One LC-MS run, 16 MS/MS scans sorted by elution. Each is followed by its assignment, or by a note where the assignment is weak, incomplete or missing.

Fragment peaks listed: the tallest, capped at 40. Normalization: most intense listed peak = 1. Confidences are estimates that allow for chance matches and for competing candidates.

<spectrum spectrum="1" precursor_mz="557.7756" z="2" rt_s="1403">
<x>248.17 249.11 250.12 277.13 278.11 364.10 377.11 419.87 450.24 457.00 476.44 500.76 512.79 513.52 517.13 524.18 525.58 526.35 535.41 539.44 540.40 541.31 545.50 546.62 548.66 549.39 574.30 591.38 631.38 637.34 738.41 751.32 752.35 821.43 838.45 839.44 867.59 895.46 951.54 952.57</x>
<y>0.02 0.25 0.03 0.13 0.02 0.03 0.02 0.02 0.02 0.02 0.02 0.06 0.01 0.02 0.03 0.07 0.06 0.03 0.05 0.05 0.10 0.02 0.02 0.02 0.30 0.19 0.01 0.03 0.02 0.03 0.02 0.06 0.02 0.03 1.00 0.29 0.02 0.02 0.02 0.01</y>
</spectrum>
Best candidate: YISNLM(ox)ETK [99%]
Share of listed intensity explained: 72% | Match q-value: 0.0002
Peak identities: 248.17 = y2 | 377.11 = y3 | 524.18 = y4 | 637.34 = y5 | 751.32 = y6 | 838.45 = y7 | 277.13 = b2 | 364.10 = b3 | 591.38 = b5 | 821.43 = y7-NH3 | 249.11 = a2 | 450.24 = a4 | 548.66 = prec-H2O++ | 752.35 = y6 isotope | 839.44 = y7 isotope

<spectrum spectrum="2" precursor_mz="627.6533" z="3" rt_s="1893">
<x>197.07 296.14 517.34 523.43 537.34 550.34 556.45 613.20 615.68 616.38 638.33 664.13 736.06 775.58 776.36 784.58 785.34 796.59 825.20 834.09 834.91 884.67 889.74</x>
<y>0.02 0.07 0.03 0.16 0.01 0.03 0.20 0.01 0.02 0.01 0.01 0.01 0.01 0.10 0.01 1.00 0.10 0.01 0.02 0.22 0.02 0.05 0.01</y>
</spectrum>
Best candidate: ITVPSTDRNTGTTGTGFR [90%]
Share of listed intensity explained: 86% | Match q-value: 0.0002
Peak identities: 784.58 = y15++ | 523.43 = y15+++ | 834.09 = y16++ | 556.45 = y16+++ | 884.67 = y17++ | 775.58 = y15-H2O++ | 517.34 = y15-H2O+++ | 550.34 = y16-H2O+++ | 296.14 = b3-H2O

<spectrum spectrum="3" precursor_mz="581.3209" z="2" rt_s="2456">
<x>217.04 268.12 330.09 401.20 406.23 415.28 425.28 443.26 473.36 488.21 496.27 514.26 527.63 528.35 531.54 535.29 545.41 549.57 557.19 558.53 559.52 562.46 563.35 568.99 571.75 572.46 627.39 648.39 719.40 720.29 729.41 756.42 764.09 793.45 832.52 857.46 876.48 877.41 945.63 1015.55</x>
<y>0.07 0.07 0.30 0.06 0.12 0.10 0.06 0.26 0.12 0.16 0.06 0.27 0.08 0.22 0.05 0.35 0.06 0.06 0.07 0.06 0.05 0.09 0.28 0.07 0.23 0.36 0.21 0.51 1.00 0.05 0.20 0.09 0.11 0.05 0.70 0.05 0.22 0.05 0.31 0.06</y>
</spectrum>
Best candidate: TDIIAIETGTK [99%]
Share of listed intensity explained: 70% | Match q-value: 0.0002
Peak identities: 406.23 = y4 | 535.29 = y5 | 268.12 = y5++ | 648.39 = y6 | 719.40 = y7 | 832.52 = y8 | 945.63 = y9 | 473.36 = y9++ | 217.04 = b2 | 330.09 = b3 | 443.26 = b4 | 514.26 = b5 | 627.39 = b6 | 756.42 = b7 | 857.46 = b8 | 1015.55 = b10 | 425.28 = b4-H2O | 496.27 = b5-H2O | 415.28 = a4 | 572.46 = prec-H2O++ | 720.29 = y7 isotope

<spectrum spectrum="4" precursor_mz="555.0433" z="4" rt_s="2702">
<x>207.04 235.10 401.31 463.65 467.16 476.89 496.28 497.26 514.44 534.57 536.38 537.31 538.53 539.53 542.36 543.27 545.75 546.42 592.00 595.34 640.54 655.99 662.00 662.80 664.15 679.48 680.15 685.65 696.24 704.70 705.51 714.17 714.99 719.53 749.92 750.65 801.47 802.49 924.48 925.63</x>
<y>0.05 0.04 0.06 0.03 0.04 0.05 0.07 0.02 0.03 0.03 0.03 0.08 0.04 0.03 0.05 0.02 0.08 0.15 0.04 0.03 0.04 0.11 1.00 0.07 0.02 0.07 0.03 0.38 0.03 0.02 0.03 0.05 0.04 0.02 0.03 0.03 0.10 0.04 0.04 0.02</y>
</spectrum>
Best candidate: YASM(ox)LHDAGKVNIPTEILTK [90%]
Share of listed intensity explained: 55% | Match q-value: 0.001
Peak identities: 801.47 = y7 | 749.92 = y14++ | 662.00 = y18+++ | 685.65 = y19+++ | 235.10 = b2 | 545.75 = b10++ | 595.34 = b11++ | 207.04 = a2 | 802.49 = y7 isotope

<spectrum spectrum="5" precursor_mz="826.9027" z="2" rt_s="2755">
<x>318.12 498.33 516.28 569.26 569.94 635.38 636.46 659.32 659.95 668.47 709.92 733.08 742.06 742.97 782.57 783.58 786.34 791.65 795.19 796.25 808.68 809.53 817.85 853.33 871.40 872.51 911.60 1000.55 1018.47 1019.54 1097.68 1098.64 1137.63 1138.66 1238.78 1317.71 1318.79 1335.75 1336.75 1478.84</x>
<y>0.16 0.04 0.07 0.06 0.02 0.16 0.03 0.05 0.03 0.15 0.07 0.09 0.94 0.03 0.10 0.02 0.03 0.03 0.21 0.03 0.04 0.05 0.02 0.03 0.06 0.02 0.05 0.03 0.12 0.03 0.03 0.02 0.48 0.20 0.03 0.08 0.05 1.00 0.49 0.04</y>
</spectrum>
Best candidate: AVM(ox)PTPEEFPYTVR [99%]
Share of listed intensity explained: 89% | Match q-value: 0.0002
Peak identities: 635.38 = y5 | 782.57 = y6 | 911.60 = y7 | 1137.63 = y9 | 569.26 = y9++ | 1238.78 = y10 | 1335.75 = y11 | 668.47 = y11++ | 742.06 = y12++ | 791.65 = y13++ | 318.12 = b3 | 516.28 = b5 | 871.40 = b8 | 1018.47 = b9 | 1478.84 = b13 | 1317.71 = y11-H2O | 659.32 = y11-H2O++ | 733.08 = y12-H2O++ | 498.33 = b5-H2O | 853.33 = b8-H2O | 1000.55 = b9-H2O | 1097.68 = b10-H2O | 817.85 = prec-H2O++ | 636.46 = y5 isotope | 783.58 = y6 isotope | 872.51 = b8 isotope | 1019.54 = b9 isotope | 1098.64 = b10-H2O isotope | 1138.66 = y9 isotope | 1336.75 = y11 isotope

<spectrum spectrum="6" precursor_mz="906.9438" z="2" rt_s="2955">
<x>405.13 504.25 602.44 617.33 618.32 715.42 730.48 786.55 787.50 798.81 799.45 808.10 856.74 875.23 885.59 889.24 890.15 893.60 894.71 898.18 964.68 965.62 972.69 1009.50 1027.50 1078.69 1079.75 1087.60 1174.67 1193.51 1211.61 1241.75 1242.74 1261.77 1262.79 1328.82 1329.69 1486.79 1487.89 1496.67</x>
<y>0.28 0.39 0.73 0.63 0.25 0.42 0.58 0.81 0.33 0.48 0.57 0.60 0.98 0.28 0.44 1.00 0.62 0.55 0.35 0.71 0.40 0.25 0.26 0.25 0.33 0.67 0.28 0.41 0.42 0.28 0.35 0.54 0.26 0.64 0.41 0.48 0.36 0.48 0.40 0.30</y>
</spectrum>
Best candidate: GYM(ox)LASSDSVAIDAVAAR [99%]
Share of listed intensity explained: 38% | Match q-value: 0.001
Peak identities: 602.44 = y6 | 715.42 = y7 | 786.55 = y8 | 885.59 = y9 | 972.69 = y10 | 1087.60 = y11 | 1174.67 = y12 | 1261.77 = y13 | 1027.50 = b10 | 1211.61 = b12 | 1496.67 = b15 | 1009.50 = b10-H2O | 1193.51 = b12-H2O | 898.18 = prec-H2O++ | 787.50 = y8 isotope | 1262.79 = y13 isotope

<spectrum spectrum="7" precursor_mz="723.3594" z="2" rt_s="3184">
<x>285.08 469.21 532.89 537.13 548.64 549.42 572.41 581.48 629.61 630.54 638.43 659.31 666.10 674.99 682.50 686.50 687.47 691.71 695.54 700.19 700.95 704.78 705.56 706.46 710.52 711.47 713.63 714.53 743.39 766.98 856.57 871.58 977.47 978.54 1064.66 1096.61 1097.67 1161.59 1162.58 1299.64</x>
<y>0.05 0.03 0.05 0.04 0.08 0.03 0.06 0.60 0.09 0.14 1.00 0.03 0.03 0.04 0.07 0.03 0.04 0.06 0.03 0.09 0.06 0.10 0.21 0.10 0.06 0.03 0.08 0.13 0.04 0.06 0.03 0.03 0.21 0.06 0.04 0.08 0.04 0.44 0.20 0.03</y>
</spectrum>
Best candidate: GINPSPYM(ox)FYLK [90%]
Share of listed intensity explained: 66% | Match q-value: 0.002
Peak identities: 977.47 = y7 | 1064.66 = y8 | 532.89 = y8++ | 1161.59 = y9 | 581.48 = y9++ | 638.43 = y10++ | 285.08 = b3 | 469.21 = b5 | 1299.64 = b11 | 700.19 = y5-NH3 | 629.61 = y10-H2O++ | 714.53 = prec-H2O++ | 978.54 = y7 isotope | 1162.58 = y9 isotope

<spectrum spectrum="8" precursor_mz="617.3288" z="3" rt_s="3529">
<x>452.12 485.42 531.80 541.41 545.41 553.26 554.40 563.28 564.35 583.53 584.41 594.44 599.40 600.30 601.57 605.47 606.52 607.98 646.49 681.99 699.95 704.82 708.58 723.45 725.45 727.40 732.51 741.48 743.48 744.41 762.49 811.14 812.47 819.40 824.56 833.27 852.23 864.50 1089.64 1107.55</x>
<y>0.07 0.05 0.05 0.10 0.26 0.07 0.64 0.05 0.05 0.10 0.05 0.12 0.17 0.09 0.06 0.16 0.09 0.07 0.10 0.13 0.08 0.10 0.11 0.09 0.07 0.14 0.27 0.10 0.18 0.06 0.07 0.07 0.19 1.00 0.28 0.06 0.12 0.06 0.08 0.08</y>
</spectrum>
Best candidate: IAAITAAMPEGTGLTSFAK [90%]
Share of listed intensity explained: 49% | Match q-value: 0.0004
Peak identities: 553.26 = y5 | 723.45 = y7 | 824.56 = y8 | 1107.55 = y11 | 554.40 = y11++ | 741.48 = y15++ | 541.41 = b6 | 743.48 = b8 | 485.42 = b10++ | 699.95 = b15++ | 864.50 = y9-NH3 | 1089.64 = y11-H2O | 545.41 = y11-H2O++ | 646.49 = y13-H2O++ | 681.99 = y14-H2O++ | 732.51 = y15-H2O++ | 594.44 = b7-H2O | 725.45 = b8-H2O | 744.41 = b8 isotope

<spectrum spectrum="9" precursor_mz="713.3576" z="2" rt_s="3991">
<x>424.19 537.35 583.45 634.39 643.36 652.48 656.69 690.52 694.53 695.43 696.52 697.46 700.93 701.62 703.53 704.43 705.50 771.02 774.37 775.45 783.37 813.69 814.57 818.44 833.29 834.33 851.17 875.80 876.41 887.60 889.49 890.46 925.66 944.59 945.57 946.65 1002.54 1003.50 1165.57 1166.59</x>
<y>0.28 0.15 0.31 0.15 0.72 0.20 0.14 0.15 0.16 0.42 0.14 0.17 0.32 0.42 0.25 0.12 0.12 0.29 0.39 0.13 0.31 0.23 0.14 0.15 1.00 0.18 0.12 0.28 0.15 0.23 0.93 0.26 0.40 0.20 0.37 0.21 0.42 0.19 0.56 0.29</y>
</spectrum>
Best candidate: IFYIDMPEELR [99%]
Share of listed intensity explained: 45% | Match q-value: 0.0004
Peak identities: 643.36 = y5 | 774.37 = y6 | 889.49 = y7 | 1002.54 = y8 | 1165.57 = y9 | 583.45 = y9++ | 424.19 = b3 | 537.35 = b4 | 652.48 = b5 | 783.37 = b6 | 634.39 = b5-H2O | 775.45 = y6 isotope | 890.46 = y7 isotope | 1003.50 = y8 isotope | 1166.59 = y9 isotope

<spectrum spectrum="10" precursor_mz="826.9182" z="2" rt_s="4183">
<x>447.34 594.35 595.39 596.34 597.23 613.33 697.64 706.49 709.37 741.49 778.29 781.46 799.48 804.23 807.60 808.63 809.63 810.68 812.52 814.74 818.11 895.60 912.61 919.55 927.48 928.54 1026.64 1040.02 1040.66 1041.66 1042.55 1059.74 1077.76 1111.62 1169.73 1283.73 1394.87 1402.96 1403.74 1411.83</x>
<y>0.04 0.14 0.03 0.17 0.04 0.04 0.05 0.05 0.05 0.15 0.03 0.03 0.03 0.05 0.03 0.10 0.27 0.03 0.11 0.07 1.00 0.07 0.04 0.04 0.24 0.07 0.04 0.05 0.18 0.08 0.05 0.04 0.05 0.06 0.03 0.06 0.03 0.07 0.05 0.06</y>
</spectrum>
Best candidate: QIQNEIDAFFNVSK [99%]
Share of listed intensity explained: 69% | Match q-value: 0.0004
Peak identities: 447.34 = y4 | 594.35 = y5 | 741.49 = y6 | 812.52 = y7 | 927.48 = y8 | 1040.66 = y9 | 1169.73 = y10 | 1283.73 = y11 | 1411.83 = y12 | 706.49 = y12++ | 613.33 = b5 | 912.61 = b8 | 596.34 = b5-NH3 | 709.37 = b6-NH3 | 895.60 = b8-NH3 | 818.11 = prec-H2O++ | 597.23 = b5-NH3 isotope | 928.54 = y8 isotope | 1041.66 = y9 isotope

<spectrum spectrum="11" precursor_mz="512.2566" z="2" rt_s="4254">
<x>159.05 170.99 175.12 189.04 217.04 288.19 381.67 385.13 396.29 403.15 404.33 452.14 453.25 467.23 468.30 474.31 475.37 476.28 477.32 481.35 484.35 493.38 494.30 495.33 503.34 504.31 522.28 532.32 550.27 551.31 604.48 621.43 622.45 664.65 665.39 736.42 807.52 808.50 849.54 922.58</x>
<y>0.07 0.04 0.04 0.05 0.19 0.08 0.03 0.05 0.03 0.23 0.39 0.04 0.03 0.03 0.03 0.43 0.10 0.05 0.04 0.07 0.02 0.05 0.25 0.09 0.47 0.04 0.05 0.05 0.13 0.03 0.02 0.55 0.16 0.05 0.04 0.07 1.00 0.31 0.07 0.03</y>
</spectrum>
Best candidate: TDWFWLR [99%]
Share of listed intensity explained: 83% | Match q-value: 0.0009
Peak identities: 175.12 = y1 | 288.19 = y2 | 474.31 = y3 | 621.43 = y4 | 807.52 = y5 | 404.33 = y5++ | 922.58 = y6 | 217.04 = b2 | 403.15 = b3 | 550.27 = b4 | 736.42 = b5 | 849.54 = b6 | 385.13 = b3-H2O | 532.32 = b4-H2O | 189.04 = a2 | 522.28 = a4 | 503.34 = prec-H2O++ | 159.05 = Imm-W | 475.37 = y3 isotope | 551.31 = b4 isotope | 622.45 = y4 isotope | 808.50 = y5 isotope

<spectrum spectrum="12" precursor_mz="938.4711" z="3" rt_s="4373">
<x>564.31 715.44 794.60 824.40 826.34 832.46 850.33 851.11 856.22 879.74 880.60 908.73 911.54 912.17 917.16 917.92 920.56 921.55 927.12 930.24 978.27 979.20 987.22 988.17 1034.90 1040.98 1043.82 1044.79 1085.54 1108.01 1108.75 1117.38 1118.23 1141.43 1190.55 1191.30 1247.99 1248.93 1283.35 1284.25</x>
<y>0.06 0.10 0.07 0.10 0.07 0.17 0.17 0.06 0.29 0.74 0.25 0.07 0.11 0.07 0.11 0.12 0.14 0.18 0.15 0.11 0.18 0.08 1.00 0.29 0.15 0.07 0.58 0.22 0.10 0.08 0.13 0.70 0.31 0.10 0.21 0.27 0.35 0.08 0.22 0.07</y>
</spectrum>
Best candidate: TFANFM(ox)INTPTETEEDLKATIALAR [90%]
Share of listed intensity explained: 57% | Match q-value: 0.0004
Peak identities: 715.44 = y7 | 879.74 = y16++ | 930.24 = y17++ | 987.22 = y18++ | 1043.82 = y19++ | 1117.38 = y20++ | 1190.55 = y21++ | 1247.99 = y22++ | 832.46 = y22+++ | 1283.35 = y23++ | 1085.54 = b19++ | 1108.01 = y20-H2O++ | 564.31 = b5-NH3 | 824.40 = b7-NH3 | 920.56 = b16-H2O++ | 1040.98 = b18-H2O++

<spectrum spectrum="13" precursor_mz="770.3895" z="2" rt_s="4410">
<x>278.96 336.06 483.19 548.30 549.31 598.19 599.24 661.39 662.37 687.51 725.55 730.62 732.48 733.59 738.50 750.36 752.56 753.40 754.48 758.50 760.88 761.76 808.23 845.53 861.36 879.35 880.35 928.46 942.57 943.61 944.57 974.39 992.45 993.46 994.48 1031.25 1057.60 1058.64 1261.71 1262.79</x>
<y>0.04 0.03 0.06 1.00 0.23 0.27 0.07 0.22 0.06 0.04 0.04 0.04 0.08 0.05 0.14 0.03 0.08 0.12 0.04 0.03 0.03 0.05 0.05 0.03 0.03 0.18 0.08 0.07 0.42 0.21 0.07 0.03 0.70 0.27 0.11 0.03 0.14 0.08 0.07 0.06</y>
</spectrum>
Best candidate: M(ox)MGFDPLAIPYIR [70%]; else MM(ox)GFDPLAIPYIR [30%]
The fragments leave the site open.
Peak identities for the first candidate: 548.30 = y4 | 661.39 = y5 | 732.48 = y6 | 845.53 = y7 | 942.57 = y8 | 1057.60 = y9 | 1261.71 = y11 | 278.96 = b2 | 336.06 = b3 | 483.19 = b4 | 598.19 = b5 | 808.23 = b7 | 879.35 = b8 | 992.45 = b9 | 861.36 = b8-H2O | 974.39 = b9-H2O | 549.31 = y4 isotope | 599.24 = b5 isotope | 662.37 = y5 isotope | 880.35 = b8 isotope | 943.61 = y8 isotope | 993.46 = b9 isotope | 1058.64 = y9 isotope | 1262.79 = y11 isotope

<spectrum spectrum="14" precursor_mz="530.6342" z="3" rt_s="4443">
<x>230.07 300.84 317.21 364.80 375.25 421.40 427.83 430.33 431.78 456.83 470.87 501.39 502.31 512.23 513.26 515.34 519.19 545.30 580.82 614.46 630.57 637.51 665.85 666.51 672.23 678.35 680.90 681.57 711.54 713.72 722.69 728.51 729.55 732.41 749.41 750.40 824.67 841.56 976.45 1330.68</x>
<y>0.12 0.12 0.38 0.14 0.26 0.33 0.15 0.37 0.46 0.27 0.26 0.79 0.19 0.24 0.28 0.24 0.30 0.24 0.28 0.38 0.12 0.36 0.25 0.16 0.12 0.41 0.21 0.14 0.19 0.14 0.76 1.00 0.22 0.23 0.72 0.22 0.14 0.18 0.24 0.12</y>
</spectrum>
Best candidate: NDTALYALNLAIGLK [99%]
Share of listed intensity explained: 80% | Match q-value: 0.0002
Peak identities: 317.21 = y3 | 430.33 = y4 | 501.39 = y5 | 614.46 = y6 | 728.51 = y7 | 364.80 = y7++ | 841.56 = y8 | 421.40 = y8++ | 456.83 = y9++ | 630.57 = y12++ | 680.90 = y13++ | 230.07 = b2 | 515.34 = b5 | 678.35 = b6 | 749.41 = b7 | 375.25 = b7++ | 431.78 = b8++ | 976.45 = b9 | 545.30 = b10++ | 580.82 = b11++ | 637.51 = b12++ | 1330.68 = b13 | 665.85 = b13++ | 722.69 = b14++ | 713.72 = b14-H2O++ | 502.31 = y5 isotope | 729.55 = y7 isotope | 750.40 = b7 isotope

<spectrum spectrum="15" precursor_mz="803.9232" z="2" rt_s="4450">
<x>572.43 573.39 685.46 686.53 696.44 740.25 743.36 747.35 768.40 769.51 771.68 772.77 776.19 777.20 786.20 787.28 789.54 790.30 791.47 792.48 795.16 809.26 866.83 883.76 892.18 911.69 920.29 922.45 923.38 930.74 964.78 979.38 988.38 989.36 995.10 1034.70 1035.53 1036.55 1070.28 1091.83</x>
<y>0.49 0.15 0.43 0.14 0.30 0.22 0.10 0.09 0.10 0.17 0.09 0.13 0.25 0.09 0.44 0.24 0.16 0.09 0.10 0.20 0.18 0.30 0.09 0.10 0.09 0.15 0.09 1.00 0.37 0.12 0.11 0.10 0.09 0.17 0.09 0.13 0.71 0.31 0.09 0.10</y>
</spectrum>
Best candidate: (pyro)-QYEEYLILPQVTK [90%]
Share of listed intensity explained: 54% | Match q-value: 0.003
Peak identities: 572.43 = y5 | 685.46 = y6 | 911.69 = y8 | 696.44 = b5 | 809.26 = b6 | 922.45 = b7 | 1035.53 = b8 | 795.16 = prec-H2O++ | 573.39 = y5 isotope | 686.53 = y6 isotope | 923.38 = b7 isotope | 1036.55 = b8 isotope

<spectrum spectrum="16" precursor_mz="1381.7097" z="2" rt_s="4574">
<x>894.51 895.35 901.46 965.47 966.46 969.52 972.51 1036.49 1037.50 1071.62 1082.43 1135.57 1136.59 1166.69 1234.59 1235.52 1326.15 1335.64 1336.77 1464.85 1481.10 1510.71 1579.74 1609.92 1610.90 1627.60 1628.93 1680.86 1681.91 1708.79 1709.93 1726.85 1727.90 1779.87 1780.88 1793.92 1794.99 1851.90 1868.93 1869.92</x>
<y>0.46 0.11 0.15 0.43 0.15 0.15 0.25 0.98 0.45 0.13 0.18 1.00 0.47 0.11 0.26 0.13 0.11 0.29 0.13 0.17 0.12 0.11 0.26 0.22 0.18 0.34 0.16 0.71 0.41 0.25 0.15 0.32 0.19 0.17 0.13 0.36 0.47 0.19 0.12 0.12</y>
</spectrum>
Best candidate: VTLDNIVDVITDETVVAAGEM(ox)ITAEK [90%]
Share of listed intensity explained: 82% | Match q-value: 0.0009
Peak identities: 894.51 = y8 | 965.47 = y9 | 1036.49 = y10 | 1135.57 = y11 | 1234.59 = y12 | 1335.64 = y13 | 1464.85 = y14 | 1579.74 = y15 | 1680.86 = y16 | 1793.92 = y17 | 969.52 = b9 | 1726.85 = b16 | 1868.93 = b18 | 1166.69 = b11-NH3 | 1510.71 = b14-H2O | 1609.92 = b15-H2O | 1779.87 = b17-H2O | 1851.90 = b18-NH3 | 895.35 = y8 isotope | 966.46 = y9 isotope | 1037.50 = y10 isotope | 1136.59 = y11 isotope | 1235.52 = y12 isotope | 1336.77 = y13 isotope | 1610.90 = b15-H2O isotope | 1681.91 = y16 isotope | 1727.90 = b16 isotope | 1794.99 = y17 isotope | 1869.92 = b18 isotope

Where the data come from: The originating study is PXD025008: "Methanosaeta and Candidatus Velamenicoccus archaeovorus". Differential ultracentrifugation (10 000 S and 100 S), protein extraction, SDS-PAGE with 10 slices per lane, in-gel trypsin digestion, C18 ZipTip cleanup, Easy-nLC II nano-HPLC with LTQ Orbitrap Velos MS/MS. The protein sample was treated with trypsin for digestion. Instrument and fragmentation method: LTQ Orbitrap Velos, CID. Fragments were measured at unit resolution, so match them within 0.5 m/z.